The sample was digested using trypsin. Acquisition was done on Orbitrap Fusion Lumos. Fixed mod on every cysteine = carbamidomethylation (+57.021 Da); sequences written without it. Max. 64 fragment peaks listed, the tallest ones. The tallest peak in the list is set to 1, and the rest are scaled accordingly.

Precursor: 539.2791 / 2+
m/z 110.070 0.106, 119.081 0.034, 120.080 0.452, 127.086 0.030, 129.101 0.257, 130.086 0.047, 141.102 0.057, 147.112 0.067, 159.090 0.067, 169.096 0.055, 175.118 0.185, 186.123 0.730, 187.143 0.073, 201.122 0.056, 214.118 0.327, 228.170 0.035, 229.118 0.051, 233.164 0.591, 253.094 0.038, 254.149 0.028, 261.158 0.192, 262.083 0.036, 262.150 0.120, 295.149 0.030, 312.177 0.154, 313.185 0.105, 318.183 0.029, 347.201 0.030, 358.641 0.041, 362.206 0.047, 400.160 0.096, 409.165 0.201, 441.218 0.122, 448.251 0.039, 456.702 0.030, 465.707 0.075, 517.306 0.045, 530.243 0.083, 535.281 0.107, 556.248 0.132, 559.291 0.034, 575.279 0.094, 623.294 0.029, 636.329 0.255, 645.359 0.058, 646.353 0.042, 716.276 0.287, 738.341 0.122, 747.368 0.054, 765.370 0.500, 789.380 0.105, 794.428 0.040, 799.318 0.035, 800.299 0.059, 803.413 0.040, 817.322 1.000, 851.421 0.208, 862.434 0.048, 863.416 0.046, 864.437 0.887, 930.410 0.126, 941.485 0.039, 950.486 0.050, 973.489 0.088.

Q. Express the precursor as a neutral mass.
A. Mass (neutral) 1076.544 Da, computed as (m/z − 1.00728) × 2.

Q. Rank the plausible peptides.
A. NVVETSSSVR (0.99)

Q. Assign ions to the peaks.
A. 175.118 = y1, 448.251 = y4, 535.281 = y5, 636.329 = y6, 765.370 = y7, 864.437 = y8, 214.118 = b2, 313.185 = b3, 186.123 = a2